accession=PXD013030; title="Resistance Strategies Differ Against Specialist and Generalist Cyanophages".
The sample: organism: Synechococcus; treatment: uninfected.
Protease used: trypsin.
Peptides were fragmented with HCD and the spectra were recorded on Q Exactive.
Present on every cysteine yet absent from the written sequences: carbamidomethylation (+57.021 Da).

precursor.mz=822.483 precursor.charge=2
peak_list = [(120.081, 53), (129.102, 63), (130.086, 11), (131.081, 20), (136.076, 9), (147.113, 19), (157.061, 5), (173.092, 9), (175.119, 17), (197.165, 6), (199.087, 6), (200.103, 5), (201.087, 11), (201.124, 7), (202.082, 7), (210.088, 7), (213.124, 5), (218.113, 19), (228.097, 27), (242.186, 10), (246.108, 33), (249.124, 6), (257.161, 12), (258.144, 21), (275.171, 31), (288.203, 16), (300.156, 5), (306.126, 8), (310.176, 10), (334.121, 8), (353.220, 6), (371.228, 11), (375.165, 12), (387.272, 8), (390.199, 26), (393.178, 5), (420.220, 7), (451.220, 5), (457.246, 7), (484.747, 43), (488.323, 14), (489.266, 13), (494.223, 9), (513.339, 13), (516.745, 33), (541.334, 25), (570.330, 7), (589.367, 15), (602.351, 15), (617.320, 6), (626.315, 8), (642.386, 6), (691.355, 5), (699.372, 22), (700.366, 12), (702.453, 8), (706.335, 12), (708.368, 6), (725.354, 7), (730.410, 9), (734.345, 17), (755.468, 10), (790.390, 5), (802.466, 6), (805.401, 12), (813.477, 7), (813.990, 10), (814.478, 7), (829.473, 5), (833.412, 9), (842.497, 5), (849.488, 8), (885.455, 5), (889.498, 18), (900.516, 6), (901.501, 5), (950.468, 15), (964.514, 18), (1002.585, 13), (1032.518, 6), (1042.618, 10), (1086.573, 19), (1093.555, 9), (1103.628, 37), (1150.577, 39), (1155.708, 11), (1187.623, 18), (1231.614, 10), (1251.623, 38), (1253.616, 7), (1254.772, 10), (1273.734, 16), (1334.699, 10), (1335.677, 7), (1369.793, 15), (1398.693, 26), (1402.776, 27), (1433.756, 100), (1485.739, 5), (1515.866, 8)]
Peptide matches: {"KIEGITLSTVLVDQK": "very high"}
Chemical formula: C73H130N18O24
Share of listed intensity explained: 33%
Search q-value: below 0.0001
Observed mass: 1642.951 Da
Peak labels: 129.102 y(1)-H2O+ | 130.086 y(1)-NH3+ | 147.113 y(1)+ | 242.186 b(2)+ | 257.161 y(2)-H2O+ | 258.144 y(2)-NH3+ | 275.171 y(2)+ | 300.156 int. IEG | 353.220 b(3)-H2O+ | 371.228 b(3)+ | 390.199 y(3)+ | 489.266 y(4)+ | 513.339 a(5)+ | 541.334 b(5)+ | 602.351 y(5)+ | 642.386 b(6)+ | 755.468 b(7)+ | 802.466 y(7)+ | 813.477 parent-H2O++ | 842.497 b(8)+ | 889.498 y(8)+ | 1002.585 y(9)+ | 1042.618 b(10)+ | 1103.628 y(10)+ | 1155.708 b(11)+ | 1254.772 b(12)+ | 1273.734 y(12)+ | 1369.793 b(13)+ | 1402.776 y(13)+ | 1515.866 y(14)+